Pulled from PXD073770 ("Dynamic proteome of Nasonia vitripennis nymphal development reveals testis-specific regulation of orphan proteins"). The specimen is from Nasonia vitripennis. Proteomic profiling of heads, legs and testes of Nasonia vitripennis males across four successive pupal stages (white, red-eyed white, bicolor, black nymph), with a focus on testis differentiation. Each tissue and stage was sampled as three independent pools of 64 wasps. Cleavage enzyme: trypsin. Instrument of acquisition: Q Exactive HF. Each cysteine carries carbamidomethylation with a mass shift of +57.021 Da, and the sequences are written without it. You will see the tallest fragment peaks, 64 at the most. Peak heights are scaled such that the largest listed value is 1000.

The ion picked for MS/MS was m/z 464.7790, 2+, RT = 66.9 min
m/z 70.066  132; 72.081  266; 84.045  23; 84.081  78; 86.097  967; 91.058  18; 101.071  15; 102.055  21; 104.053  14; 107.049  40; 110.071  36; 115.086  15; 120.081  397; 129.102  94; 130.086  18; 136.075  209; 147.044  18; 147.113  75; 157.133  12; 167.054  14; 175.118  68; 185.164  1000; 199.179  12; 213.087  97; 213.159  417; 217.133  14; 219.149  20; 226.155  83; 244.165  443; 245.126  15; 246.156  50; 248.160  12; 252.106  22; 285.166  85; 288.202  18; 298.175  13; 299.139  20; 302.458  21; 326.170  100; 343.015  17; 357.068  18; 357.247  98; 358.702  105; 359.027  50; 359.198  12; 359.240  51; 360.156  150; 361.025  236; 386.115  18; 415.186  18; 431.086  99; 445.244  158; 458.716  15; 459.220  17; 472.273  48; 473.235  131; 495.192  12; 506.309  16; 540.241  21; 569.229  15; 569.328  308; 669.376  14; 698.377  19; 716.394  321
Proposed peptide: LVFPDIPK
ID confidence: 99%
Modified residues: none
Formula: C46H73N9O11
Monoisotopic mass: 927.5430 Da
Backbone bonds with an ion: 6 of 7
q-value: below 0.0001
Neutral mass: 927.543 Da
Explained peaks: 147.11 = y(1), 244.17 = y(2), 357.25 = y(3), 472.27 = y(4), 569.33 = y(5), 285.17 = y(5)²⁺, 716.39 = y(6), 358.70 = y(6)²⁺, 213.16 = b(2), 129.10 = y(1)-H2O, 130.09 = y(1)-NH3, 226.16 = y(2)-H2O, 185.16 = a(2), 213.09 = int PD, 217.13 = int FP-CO, 245.13 = int FP, 326.17 = int PDI, 360.16 = int FPD, 459.22 = int VFPD, 473.24 = int FPDI, 70.07 = imm. P, 72.08 = imm. V, 84.08 = imm. K-NH3, 86.10 = imm. L/I, 120.08 = imm. F